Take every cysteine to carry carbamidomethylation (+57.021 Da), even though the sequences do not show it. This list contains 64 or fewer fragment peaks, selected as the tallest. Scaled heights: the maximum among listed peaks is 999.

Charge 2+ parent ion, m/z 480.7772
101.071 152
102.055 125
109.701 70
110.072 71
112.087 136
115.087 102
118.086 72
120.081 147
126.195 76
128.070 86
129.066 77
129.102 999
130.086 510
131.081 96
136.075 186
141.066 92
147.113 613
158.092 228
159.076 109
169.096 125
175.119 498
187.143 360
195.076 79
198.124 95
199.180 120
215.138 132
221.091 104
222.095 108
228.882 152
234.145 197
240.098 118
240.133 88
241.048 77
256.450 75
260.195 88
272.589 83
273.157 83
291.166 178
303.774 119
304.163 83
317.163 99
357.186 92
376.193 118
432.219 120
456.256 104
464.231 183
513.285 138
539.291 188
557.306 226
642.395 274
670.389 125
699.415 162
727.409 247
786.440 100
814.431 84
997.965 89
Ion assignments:
y1 +K	147.113
y2 +S	234.145
y3 +G	291.166
b3 +RAE	357.186
b4 +V	456.256
b5 +T	557.306
b6 +L	670.389
b7 +G	727.409
y1-H2O	129.102
y1-NH3	130.086
y3-H2O	273.157
y8-H2O	786.440
b5-H2O	539.291
a6	642.395
a7	699.415
imm. E	102.055
imm. R-NH3	112.087
Candidates, best first:
- RAEVTLGSK | 0.99
Modified residues: none
Cleavages seen: 6 of 8
Measured neutral mass: 959.540 Da
Residues the ladder does not order: R1-E3

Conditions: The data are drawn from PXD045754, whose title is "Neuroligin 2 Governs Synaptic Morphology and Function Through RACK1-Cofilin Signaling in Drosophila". This sample is of Drosophila melanogaster origin. Enzyme used for proteolysis: trypsin. Note that the data were acquired on Q Exactive with HCD fragmentation.